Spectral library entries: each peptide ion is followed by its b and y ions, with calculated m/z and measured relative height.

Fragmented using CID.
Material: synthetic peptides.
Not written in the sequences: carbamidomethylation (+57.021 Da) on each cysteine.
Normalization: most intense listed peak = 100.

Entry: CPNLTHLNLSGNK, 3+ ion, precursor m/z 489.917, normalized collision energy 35
147.113	7	y1
159.592	5	y3^2+
258.091	19	b2
259.650	5	y5^2+
261.156	5	y2
318.177	10	y3
362.166	43	b6^2+
372.134	7	b3
373.214	24	y7^2+
405.209	36	y4
418.708	26	b7^2+
441.743	14	y8^2+
475.729	45	b8^2+
518.293	33	y5
532.271	12	b9^2+
548.809	33	y10^2+
575.787	10	b10^2+
586.265	10	b5
605.831	100	y11^2+
632.336	60	y6
654.357	67	y12^2+
661.320	19	b12^2+
723.324	29	b6
745.420	24	y7
836.408	2	b7
882.479	5	y8

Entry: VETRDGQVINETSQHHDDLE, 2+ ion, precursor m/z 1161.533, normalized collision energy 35
486.267	2	b4
601.294	17	b5
628.257	15	y5
658.315	1	b6
765.316	12	y6
786.374	5	b7
847.908	6	b15^2+
885.442	10	b8
893.375	2	y7
916.438	19	b16^2+
973.951	50	b17^2+
980.407	9	y8
996.954	2	y17^2+
998.527	20	b9
1031.465	100	b18^2+
1047.478	50	y18^2+
1081.454	11	y9
1088.007	45	b19^2+
1111.999	1	y19^2+
1112.569	9	b10
1210.497	3	y10
1241.612	16	b11
1324.540	15	y11
1342.660	9	b12
1429.692	5	b13
1437.624	7	y12
1536.693	3	y13
1557.750	19	b14
1694.809	25	b15
1721.773	15	y15
1836.799	2	y16

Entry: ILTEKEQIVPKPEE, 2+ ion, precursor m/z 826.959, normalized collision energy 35
374.156	39	y3
457.266	2	b4
470.261	2	y8^2+
502.251	4	y4
585.361	2	b5
598.830	9	y10^2+
599.304	81	y5
640.385	2	b11^2+
663.351	5	y11^2+
688.911	2	b12^2+
698.372	34	y6
713.875	12	y12^2+
714.403	14	b6
753.432	29	b13^2+
770.417	6	y13^2+
811.456	4	y7
842.462	6	b7
939.515	4	y8
955.546	28	b8
1054.614	100	b9
1068.557	12	y9
1151.667	4	b10
1196.652	5	y10
1279.762	16	b11
1325.695	2	y11
1426.742	5	y12
1505.857	2	b13

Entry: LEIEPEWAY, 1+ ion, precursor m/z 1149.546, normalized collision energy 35
439.198	5	y3
485.261	3	b4
568.240	1	y4
582.313	2	b5
665.293	78	y5
711.356	9	b6
794.336	7	y6
897.435	43	b7
907.420	6	y7
968.472	100	b8

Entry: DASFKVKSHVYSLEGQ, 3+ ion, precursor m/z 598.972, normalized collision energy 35
187.071	3	b2
204.098	5	y2
333.140	1	y3
500.764	2	b9^2+
533.257	1	y5
550.298	11	b10^2+
631.830	3	b11^2+
675.346	3	b12^2+
696.320	1	y6
731.888	24	b13^2+
796.409	100	b14^2+
804.923	4	y14^2+
824.920	60	b15^2+

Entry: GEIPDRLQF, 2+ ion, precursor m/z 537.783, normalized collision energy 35
166.086	5	y1
187.071	6	b2
294.145	4	y2
300.155	25	b3
388.208	44	y6^2+
407.229	2	y3
444.751	33	y7^2+
455.243	37	b8^2+
509.272	2	y8^2+
668.336	3	b6
678.357	2	y5
775.410	100	y6
781.420	7	b7
888.494	3	y7
909.479	16	b8

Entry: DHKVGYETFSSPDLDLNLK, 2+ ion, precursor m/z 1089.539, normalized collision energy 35
381.188	2	b3
480.257	4	b4
487.324	6	y4
602.351	2	y5
700.341	3	b6
715.435	9	y6
829.384	5	b7
830.462	1	y7
902.923	2	b16^2+
927.515	16	y8
930.432	4	b8
959.945	4	b17^2+
963.496	23	y17^2+
1014.547	12	y9
1016.487	10	b18^2+
1032.026	100	y18^2+
1077.500	5	b9
1101.579	9	y10
1164.532	6	b10
1248.647	10	y11
1251.564	8	b11
1348.617	2	b12
1349.695	13	y12
1463.644	9	b13
1478.737	10	y13
1576.728	5	b14
1641.801	4	y14
1691.755	10	b15
1698.822	24	y15
1797.891	16	y16
1804.839	2	b16

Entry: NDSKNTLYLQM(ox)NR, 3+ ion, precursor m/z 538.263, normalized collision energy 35
175.119	6	y1
230.077	11	b2
282.632	11	y4^2+
289.162	17	y2
317.109	1	b3
330.651	10	b6^2+
339.174	40	y5^2+
387.193	30	b7^2+
420.705	77	y6^2+
436.197	45	y3
445.204	5	b4
468.725	39	b8^2+
477.247	2	y7^2+
525.267	73	b9^2+
559.247	4	b5
564.256	100	y4
584.793	3	y9^2+
589.296	29	b10^2+
648.840	7	y10^2+
660.295	29	b6
662.814	15	b11^2+
677.340	61	y5
692.356	44	y11^2+
719.835	4	b12^2+
749.870	5	y12^2+
773.379	51	b7
840.403	70	y6
936.442	31	b8
1049.526	4	b9

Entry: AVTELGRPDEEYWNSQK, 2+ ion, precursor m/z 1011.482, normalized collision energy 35
362.203	11	y3
401.203	1	b4
476.246	15	y4
514.287	2	b5
542.241	1	y8^2+
571.309	2	b6
599.291	1	b11^2+
662.326	22	y5
680.823	3	b12^2+
726.331	2	y11^2+
727.410	56	b7
754.842	6	y12^2+
773.862	7	b13^2+
811.384	26	y13^2+
824.462	2	b8
825.389	35	y6
830.884	6	b14^2+
874.400	8	b15^2+
875.905	6	y14^2+
926.429	24	y15^2+
938.429	5	b16^2+
939.489	100	b9
954.432	23	y7
975.963	10	y16^2+
1068.532	27	b10
1083.474	59	y8
1197.575	54	b11
1198.501	24	y9
1295.554	41	y10
1360.638	69	b12
1451.655	3	y11
1508.676	13	y12
1546.717	57	b13
1621.760	3	y13
1660.760	30	b14
1747.792	12	b15
1750.803	2	y14
1875.851	9	b16

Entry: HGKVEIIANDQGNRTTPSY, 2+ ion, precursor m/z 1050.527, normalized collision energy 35
323.183	3	b3
366.166	10	y3
422.251	4	b4
467.214	3	y4
551.294	12	b5
664.378	32	b6
718.842	1	y13^2+
724.362	9	y6
766.900	5	b14^2+
777.462	41	b7
817.424	7	b15^2+
838.405	6	y7
848.499	23	b8
867.948	100	b16^2+
895.427	17	y8
916.474	3	b17^2+
953.487	50	y17^2+
959.990	26	b18^2+
962.542	16	b9
981.998	28	y18^2+
1023.485	74	y9
1077.569	62	b10
1138.512	16	y10
1205.627	9	b11
1252.555	36	y11
1262.649	4	b12
1323.592	69	y12
1376.692	4	b13
1436.676	37	y13
1532.793	5	b14
1549.760	18	y14
1633.840	3	b15
1678.803	18	y15
1734.888	8	b16
1777.871	12	y16
1905.966	1	y17

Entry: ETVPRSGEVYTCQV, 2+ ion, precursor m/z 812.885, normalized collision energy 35
246.145	3	y2
406.175	10	y3
507.223	19	y4
583.320	4	b5
648.306	100	y11^2+
670.352	41	b6
690.317	4	b12^2+
697.840	17	y12^2+
727.373	2	b7
748.364	2	y13^2+
754.346	45	b13^2+
769.355	14	y6
856.416	11	b8
955.419	45	y8
1042.451	4	y9
1118.548	41	b10
1198.552	1	y10
1219.595	18	b11
1295.605	22	y11
1379.626	14	b12

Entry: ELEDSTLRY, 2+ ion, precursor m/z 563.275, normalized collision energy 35
182.081	41	y1
243.134	15	b2
338.182	100	y2
372.177	9	b3
442.211	17	y7^2+
451.266	70	y3
472.738	50	b8^2+
487.203	5	b4
498.753	4	y8^2+
552.314	63	y4
574.235	5	b5
639.346	89	y5
675.283	2	b6
754.373	80	y6
788.367	5	b7
883.416	52	y7
944.468	28	b8
996.500	12	y8

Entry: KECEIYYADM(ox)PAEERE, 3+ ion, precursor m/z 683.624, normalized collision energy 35
304.162	5	y2
365.672	26	y6^2+
412.186	1	b6^2+
433.204	12	y3
439.190	11	y7^2+
493.718	4	b7^2+
496.703	15	y8^2+
529.237	8	b8^2+
532.222	8	y9^2+
547.218	3	b4
562.247	16	y4
586.750	8	b9^2+
613.753	12	y10^2+
633.284	11	y5
660.302	100	b5
695.285	8	y11^2+
708.794	3	b11^2+
730.337	95	y6
744.313	10	b12^2+
751.827	2	y12^2+
808.834	14	b13^2+
823.365	20	b6
873.355	10	b14^2+
877.372	8	y7
951.406	20	b15^2+
960.885	4	y15^2+
986.429	15	b7
992.399	11	y8
1057.466	11	b8
1063.436	7	y9
1172.493	8	b9
1226.499	1	y10
1319.528	11	b10

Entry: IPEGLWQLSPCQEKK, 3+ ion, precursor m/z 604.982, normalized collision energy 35
275.208	4	y2
395.200	6	y6^2+
438.716	6	y7^2+
495.258	2	y8^2+
559.287	2	y9^2+
652.327	4	y10^2+
737.380	17	y12^2+
789.392	17	y6
801.901	43	y13^2+
824.430	11	b7
850.427	100	y14^2+
876.424	6	y7
937.514	4	b8